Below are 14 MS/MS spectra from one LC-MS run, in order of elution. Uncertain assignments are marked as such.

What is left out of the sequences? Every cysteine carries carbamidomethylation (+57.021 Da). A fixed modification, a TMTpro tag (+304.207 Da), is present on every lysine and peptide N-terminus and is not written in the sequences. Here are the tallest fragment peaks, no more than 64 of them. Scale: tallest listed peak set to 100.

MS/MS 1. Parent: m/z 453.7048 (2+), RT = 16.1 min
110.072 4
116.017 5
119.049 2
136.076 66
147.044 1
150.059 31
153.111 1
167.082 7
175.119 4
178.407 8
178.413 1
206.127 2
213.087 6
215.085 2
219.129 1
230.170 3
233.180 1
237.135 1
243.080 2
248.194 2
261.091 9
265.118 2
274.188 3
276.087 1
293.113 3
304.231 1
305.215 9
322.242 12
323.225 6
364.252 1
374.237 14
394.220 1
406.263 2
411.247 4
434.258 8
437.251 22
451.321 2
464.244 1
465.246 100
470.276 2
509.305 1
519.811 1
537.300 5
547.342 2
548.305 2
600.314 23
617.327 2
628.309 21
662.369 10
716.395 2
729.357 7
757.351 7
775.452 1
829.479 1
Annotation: none made
Rank 1: unknown

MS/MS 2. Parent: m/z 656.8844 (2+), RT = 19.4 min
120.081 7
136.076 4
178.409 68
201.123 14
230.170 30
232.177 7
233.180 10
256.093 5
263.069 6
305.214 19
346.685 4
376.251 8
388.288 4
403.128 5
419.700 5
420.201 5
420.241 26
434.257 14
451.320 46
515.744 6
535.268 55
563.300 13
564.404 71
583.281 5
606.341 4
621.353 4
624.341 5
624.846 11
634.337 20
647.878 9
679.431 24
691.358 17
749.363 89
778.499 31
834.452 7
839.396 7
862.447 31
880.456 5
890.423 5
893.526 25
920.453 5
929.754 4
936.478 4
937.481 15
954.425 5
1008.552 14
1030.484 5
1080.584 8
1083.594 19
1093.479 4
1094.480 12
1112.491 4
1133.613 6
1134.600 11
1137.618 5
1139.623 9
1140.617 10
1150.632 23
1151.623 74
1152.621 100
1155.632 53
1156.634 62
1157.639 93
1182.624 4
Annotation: none made
Rank 1: unknown

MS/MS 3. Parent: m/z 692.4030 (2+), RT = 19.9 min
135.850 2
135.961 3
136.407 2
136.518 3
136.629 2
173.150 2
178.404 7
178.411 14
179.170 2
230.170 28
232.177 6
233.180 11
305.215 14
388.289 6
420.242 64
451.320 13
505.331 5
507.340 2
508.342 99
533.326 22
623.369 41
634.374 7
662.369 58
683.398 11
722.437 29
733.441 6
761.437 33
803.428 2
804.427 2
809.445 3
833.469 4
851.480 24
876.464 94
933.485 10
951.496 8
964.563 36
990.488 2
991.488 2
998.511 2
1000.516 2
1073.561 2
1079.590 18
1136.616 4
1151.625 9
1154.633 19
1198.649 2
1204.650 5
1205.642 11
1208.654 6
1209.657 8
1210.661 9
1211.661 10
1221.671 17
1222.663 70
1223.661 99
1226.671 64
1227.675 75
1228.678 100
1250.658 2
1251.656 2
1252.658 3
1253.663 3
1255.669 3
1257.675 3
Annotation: y1 = 451.320; y4 = 722.437; y5 = 851.480; y6 = 964.563; b1 = 420.242; b2 = 533.326; b3 = 662.369; b6 = 933.485; y5-H2O = 833.469; a2 = 505.331; a3 = 634.374; precursor-H2O^2+ = 683.398; tag ion = 305.215
Rank 1: DIEAAEK
Posterior probability: 60%
Runners-up: other, 40%

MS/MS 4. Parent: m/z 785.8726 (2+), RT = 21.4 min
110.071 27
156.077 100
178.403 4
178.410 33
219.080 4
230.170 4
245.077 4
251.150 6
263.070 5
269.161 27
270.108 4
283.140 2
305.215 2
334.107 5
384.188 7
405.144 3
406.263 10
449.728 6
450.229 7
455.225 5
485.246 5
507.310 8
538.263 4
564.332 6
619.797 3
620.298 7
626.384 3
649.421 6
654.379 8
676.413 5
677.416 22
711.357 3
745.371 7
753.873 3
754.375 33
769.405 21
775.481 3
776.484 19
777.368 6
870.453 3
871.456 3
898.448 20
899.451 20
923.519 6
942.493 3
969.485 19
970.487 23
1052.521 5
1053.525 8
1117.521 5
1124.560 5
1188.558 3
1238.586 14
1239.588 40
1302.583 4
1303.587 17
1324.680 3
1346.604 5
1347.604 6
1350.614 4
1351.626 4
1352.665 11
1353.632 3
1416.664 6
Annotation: none made
Rank 1: none found

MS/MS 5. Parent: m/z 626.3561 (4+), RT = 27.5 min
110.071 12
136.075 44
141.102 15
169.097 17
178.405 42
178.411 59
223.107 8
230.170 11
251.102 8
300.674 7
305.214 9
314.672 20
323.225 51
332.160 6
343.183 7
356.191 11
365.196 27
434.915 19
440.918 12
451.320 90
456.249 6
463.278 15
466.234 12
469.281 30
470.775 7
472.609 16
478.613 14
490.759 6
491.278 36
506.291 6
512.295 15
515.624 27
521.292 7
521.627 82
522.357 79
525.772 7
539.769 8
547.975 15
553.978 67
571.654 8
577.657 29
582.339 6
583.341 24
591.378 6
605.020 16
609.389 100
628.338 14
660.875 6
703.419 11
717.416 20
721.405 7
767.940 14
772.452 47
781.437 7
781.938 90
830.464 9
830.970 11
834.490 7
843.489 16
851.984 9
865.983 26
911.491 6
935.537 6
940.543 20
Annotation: none made
Rank 1: unknown

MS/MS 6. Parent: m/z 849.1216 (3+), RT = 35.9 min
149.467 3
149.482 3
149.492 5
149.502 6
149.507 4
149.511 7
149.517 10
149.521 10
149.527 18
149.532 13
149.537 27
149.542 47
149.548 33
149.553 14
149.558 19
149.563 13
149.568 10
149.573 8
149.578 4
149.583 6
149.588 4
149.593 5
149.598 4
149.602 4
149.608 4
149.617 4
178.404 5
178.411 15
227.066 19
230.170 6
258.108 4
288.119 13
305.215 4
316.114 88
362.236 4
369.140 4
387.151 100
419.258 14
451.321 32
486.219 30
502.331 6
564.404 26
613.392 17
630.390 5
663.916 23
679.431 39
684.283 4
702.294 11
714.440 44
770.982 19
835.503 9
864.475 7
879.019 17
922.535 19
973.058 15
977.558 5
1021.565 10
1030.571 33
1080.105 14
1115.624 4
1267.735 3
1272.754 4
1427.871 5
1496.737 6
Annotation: none made
Rank 1: unknown

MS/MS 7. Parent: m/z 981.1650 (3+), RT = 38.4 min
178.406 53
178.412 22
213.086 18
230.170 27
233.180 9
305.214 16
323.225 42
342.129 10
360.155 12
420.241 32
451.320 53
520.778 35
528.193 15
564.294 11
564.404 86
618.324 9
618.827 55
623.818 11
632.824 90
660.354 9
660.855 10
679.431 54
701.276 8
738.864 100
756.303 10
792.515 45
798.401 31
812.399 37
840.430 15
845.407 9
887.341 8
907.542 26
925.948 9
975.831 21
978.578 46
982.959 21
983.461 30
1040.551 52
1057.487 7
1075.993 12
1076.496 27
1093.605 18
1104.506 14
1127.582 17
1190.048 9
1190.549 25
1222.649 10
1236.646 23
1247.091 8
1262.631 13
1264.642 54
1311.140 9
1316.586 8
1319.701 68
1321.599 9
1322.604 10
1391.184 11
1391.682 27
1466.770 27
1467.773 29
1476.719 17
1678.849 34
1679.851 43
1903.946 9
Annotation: none made
Rank 1: no peptide assigned

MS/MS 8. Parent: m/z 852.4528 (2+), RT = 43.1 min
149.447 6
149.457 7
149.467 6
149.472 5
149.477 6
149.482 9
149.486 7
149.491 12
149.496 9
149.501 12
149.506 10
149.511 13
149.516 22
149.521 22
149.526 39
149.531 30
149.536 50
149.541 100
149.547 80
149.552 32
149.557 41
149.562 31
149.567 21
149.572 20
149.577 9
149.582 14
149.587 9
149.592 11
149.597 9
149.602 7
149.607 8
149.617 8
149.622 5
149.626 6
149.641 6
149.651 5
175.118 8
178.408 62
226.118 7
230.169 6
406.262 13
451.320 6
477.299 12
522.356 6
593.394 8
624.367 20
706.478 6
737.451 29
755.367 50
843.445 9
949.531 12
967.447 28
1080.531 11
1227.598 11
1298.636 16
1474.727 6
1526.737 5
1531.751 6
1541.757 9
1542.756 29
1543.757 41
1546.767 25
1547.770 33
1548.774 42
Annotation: none made
Rank 1: none found

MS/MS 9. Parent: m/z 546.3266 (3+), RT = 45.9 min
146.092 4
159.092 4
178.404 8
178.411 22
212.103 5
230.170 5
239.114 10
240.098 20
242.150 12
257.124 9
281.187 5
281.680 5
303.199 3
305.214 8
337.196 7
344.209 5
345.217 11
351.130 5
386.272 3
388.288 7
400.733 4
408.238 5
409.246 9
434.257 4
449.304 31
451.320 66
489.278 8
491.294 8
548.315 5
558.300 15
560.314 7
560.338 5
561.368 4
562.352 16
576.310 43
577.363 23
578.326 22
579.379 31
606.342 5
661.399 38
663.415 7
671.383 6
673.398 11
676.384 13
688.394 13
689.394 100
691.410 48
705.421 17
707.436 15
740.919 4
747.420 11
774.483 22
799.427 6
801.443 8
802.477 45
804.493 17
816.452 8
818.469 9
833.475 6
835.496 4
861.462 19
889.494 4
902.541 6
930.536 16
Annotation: none made
Rank 1: not identified

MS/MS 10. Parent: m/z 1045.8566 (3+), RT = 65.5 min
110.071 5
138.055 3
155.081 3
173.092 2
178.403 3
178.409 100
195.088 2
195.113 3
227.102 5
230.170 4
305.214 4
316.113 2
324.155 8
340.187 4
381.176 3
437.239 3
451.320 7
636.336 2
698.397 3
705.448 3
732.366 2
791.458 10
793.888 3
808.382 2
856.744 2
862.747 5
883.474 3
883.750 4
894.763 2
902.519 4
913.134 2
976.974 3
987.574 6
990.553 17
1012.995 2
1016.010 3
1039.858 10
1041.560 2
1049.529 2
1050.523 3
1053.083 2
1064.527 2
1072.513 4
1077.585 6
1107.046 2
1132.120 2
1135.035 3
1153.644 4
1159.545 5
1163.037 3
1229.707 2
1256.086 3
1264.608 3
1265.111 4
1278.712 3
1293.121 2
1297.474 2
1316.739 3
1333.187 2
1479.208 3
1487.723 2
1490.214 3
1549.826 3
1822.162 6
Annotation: none made
Rank 1: no confident match

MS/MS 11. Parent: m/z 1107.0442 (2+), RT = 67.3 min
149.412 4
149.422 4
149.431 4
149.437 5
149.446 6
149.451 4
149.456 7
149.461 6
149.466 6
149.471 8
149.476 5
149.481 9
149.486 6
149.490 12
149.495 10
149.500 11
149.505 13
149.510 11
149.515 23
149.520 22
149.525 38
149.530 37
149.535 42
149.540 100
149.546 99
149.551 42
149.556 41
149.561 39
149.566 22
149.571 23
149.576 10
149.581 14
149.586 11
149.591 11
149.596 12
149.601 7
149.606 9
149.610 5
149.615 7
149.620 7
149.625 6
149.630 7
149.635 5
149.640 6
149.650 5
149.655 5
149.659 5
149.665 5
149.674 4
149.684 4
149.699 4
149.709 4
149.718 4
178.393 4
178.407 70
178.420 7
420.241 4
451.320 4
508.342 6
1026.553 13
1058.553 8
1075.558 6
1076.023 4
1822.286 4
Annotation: none made
Rank 1: unidentified

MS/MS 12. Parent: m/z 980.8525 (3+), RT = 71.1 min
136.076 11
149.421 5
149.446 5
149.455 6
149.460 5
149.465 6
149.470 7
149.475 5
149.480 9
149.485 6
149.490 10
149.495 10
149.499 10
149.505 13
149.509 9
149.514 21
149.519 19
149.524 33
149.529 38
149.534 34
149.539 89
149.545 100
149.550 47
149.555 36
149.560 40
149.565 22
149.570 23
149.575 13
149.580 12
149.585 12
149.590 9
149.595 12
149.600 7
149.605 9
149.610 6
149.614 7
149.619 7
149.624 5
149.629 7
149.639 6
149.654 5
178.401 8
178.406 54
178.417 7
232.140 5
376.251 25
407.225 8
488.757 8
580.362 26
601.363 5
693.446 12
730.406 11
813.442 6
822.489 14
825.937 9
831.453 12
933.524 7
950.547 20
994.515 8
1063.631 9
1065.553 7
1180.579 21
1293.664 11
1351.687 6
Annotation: none made
Rank 1: unassigned

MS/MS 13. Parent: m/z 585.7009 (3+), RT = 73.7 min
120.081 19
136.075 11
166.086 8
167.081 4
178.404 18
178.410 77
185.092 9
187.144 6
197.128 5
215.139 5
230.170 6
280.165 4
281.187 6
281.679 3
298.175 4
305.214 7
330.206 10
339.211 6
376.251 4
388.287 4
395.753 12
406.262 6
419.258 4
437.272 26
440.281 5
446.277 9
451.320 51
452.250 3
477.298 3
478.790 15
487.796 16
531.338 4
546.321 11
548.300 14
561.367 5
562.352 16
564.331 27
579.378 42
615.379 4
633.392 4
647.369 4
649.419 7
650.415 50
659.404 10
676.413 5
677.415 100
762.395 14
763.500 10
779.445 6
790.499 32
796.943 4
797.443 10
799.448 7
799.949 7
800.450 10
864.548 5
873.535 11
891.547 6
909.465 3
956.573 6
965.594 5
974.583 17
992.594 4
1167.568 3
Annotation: y1 = 451.320; y6 = 864.548; y7 = 965.594; b1 = 406.262; b2 = 477.298; b4 = 677.415; b5 = 790.499; b6 = 891.547; y4-NH3^2+ = 339.211; b4-H2O = 659.404; b6-H2O = 873.535; a4 = 649.419; tag ion = 305.214
Rank 1: TALSITAVATAK
Posterior probability: 50%
Runners-up: TALSTIAVATAK, 15%; other, 35%
The order of two neighbouring residues is in doubt.

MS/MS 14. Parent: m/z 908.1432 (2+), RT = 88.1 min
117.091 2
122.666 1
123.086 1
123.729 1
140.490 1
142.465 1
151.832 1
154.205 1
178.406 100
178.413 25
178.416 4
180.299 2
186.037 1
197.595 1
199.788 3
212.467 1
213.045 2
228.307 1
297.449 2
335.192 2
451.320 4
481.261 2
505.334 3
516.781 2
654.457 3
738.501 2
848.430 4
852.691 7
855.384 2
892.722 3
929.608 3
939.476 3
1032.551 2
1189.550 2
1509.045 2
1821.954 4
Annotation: none made
Rank 1: no peptide assigned

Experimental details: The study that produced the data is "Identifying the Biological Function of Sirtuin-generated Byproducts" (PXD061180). Sample from Homo sapiens. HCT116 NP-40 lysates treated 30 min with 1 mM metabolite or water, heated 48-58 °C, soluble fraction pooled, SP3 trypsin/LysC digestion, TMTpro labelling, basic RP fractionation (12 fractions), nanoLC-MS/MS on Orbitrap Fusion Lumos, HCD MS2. Sample details: strain: HCT116; material: cell lysate; extract: soluble fraction after 48-58 °C heat gradient; multiplexed treatments: water control, O-acetyl-ADP-ribose, ADP-ribose, nicotinamide, NAD, AMP (1 mM each). Enzymatic digestion was performed using trypsin. Acquired on Orbitrap Fusion Lumos with HCD.